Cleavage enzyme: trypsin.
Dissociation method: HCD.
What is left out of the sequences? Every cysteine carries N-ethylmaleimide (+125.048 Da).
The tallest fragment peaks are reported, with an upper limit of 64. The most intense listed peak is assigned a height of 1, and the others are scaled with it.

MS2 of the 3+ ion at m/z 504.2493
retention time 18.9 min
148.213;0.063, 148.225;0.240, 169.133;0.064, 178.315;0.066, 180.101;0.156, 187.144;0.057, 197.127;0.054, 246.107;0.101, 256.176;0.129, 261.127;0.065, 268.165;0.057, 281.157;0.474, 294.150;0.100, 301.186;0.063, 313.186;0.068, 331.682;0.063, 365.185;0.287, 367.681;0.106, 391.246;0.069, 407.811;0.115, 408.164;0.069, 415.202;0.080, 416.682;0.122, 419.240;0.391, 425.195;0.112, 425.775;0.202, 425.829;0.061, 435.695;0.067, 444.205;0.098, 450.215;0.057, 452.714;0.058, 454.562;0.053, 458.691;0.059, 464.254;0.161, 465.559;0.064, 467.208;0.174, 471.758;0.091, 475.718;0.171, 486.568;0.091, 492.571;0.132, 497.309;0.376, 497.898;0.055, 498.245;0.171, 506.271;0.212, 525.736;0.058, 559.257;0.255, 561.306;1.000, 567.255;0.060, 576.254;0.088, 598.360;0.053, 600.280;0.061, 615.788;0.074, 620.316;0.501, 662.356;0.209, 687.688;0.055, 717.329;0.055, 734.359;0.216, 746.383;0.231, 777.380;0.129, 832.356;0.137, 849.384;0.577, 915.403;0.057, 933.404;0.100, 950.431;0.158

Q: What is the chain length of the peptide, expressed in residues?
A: Residue count: 13.

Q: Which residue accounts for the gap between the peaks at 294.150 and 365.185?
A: Subtraction gives 71.035, which matches the residue mass of alanine (A) (71.037).

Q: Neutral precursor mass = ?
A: Using (m/z − 1.00728) × 3, the mass is 1509.726 Da.

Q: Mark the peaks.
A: 294.150: y2 +M[Oxidation]K, 365.185: y3 +A, 464.254: y4 +V, 561.306: y5 +P, 281.157: y5 2+, 662.356: y6 +T, 331.682: y6 2+, 777.380: y7 +D, 256.176: b2 +RV, 419.240: b3 +Y, 506.271: b4 +S, 620.316: b5 +N, 734.359: b6 +N, 367.681: b6 2+, 849.384: b7 +D, 425.195: b7 2+, 950.431: b8 +T, 475.718: b8 2+, 301.186: y3-CH4SO, 497.309: y5-CH4SO, 717.329: b6-NH3, 832.356: b7-NH3, 416.682: b7-NH3 2+, 933.404: b8-NH3, 467.208: b8-NH3 2+, 391.246: a3, 498.245: precursor-H2O 3+, 169.133: PV-CO internal, 197.127: PV internal, 268.165: PVA internal, 415.202: PVAM[Oxidation] internal

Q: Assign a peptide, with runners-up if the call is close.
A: RVYSNNDTPVAM[Oxidation]K, 99%

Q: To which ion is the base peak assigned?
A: m/z 561.306 is labelled y5, which refers to the last 5 residues (PVAMK), charge 1+.

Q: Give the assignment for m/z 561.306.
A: The peak at m/z 561.306 is the ion y5, which here means the last 5 residues (PVAMK), charge 1+.

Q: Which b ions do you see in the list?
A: b2, b3, b4, b5, b6, b7 and b8.

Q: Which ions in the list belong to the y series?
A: y2, y3, y4, y5, y6 and y7.